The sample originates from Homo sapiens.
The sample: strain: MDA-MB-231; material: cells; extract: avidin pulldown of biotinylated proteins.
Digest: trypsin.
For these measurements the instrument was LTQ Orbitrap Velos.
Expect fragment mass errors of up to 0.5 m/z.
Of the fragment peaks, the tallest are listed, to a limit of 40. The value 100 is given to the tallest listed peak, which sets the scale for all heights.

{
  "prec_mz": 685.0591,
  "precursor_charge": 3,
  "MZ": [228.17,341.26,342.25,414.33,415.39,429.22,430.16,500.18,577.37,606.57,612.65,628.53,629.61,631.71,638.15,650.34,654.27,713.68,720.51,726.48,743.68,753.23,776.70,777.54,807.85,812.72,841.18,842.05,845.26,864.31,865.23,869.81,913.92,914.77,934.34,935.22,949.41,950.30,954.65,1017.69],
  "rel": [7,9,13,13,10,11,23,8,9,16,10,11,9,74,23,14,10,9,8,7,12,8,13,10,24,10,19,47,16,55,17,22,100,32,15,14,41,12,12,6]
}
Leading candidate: (cam)-VAVLEQEIKDKDQLVLR
Estimated probability: 0.30
Measured neutral mass: 2052.155 Da
Fragment assignments: y15^2 913.92, y14^2 864.31, y16^2 949.41, y13^2 807.85, y5 628.53, b12^2 713.68, y4 500.18, y6-NH3 726.48, b2 228.17